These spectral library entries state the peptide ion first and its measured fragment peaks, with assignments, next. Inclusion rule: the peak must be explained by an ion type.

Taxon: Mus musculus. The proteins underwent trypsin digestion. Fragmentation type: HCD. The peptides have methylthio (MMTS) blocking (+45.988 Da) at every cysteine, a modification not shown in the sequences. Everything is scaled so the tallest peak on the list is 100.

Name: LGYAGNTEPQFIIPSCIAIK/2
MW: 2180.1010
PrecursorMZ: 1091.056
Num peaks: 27
147.113 5 y(1)
226.118 10 internal PQ
243.109 3 internal AGN
292.129 5 internal GYA
316.079 4 internal PSC-H2O
331.234 5 y(3)
334.090 6 internal PSC
334.176 6 b(3)
373.187 19 internal PQF
486.270 22 internal PQFI
518.209 27 internal PSCIA
559.250 5 b(6)-NH3
599.355 16 internal PQFII
631.294 14 internal PSCIAI
660.296 3 b(7)-NH3
680.350 4 y(6)
744.381 4 y(13)-NH3^2
777.399 100 y(7)
788.360 5 b(8)-H2O
789.345 6 b(8)-NH3
806.366 3 b(8)
890.486 26 y(8)
1003.568 9 y(9)
1150.636 14 y(10)
1375.748 67 y(12)
1504.787 10 y(13)
1605.832 4 y(14)
Confidence: 99%

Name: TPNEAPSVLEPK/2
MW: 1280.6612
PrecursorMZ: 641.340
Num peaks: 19
147.113 17 y(1)
171.113 21 a(2)
199.108 24 b(2)
212.103 19 internal PN
216.098 13 internal NE-CO
226.155 14 y(2)-H2O
244.093 14 internal NE
244.165 80 y(2)
341.146 13 internal PNE
355.197 16 y(3)-H2O
412.181 17 internal PNEA
442.192 21 b(4)
526.284 25 internal PSVLE
590.814 46 y(11)^2
769.445 100 y(7)
840.481 54 y(8)
969.526 24 y(9)
1038.516 12 b(10)
1083.568 32 y(10)
Confidence: 99%

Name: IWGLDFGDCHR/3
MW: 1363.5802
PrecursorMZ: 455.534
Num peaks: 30
143.118 56 internal GL-CO
159.092 56 immonium W
171.113 27 internal GL
175.119 22 y(1)
201.123 5 internal LD-CO
229.118 11 internal LD
231.091 8 y(3)^2
244.108 28 internal WG
272.176 40 a(2)
286.140 30 internal GLD
300.171 19 b(2)
312.176 9 y(2)
317.115 11 y(5)^2
357.193 8 b(3)
390.650 19 y(6)^2
448.163 25 y(7)^2
461.175 47 y(3)
472.218 10 internal WGLD
504.705 9 y(8)^2
533.215 14 y(9)^2
576.200 19 y(4)
585.302 7 b(5)
617.742 25 y(10)-NH3^2
633.223 98 y(5)
780.292 80 y(6)
877.310 7 y(7)-H2O
878.297 6 y(7)-NH3
895.317 100 y(7)
1008.404 16 y(8)
1065.423 25 y(9)
Confidence: 99%

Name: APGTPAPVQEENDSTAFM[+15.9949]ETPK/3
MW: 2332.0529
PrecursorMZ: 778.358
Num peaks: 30
230.077 15 internal ND
244.166 72 y(2)
256.129 17 internal PGT
258.108 19 internal QE
309.155 24 b(4)-H2O
325.187 21 internal PVQ
327.166 61 b(4)
345.213 29 y(3)
424.220 22 b(5)
474.256 18 y(4)
477.245 26 b(6)-H2O
495.256 100 b(6)
621.291 41 y(5)
673.366 26 b(8)-H2O
691.377 71 b(8)
704.361 31 y(6)-CH4SO
768.359 94 y(6)
775.399 35 y(7)-CH4SO
801.426 19 b(9)-H2O
819.436 59 b(9)
839.396 93 y(7)
876.446 24 y(8)-CH4SO
940.443 62 y(8)
948.477 47 b(10)
963.484 24 y(9)-CH4SO
1027.476 58 y(9)
1077.522 43 b(11)
1142.507 34 y(10)
1192.553 26 y(11)-CH4SO
1256.545 39 y(11)
Confidence: 90%
Other possibilities: PAGTPAPVQEENDSTAFM[+15.9949]ETPK (5%)

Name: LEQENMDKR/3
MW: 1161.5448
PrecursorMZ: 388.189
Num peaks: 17
175.119 66 y(1)
215.139 38 a(2)
240.098 29 internal EQ-H2O
243.134 12 b(2)
258.109 10 internal EQ
303.214 100 y(2)
332.166 9 y(5)^2
418.241 26 y(3)
451.711 25 y(7)-H2O^2
452.204 40 y(7)-NH3^2
516.233 31 y(8)-H2O^2
525.237 9 y(8)^2
549.282 19 y(4)
646.297 11 y(5)-NH3
663.324 35 y(5)
775.344 9 y(6)-NH3
792.367 38 y(6)
Confidence: 99%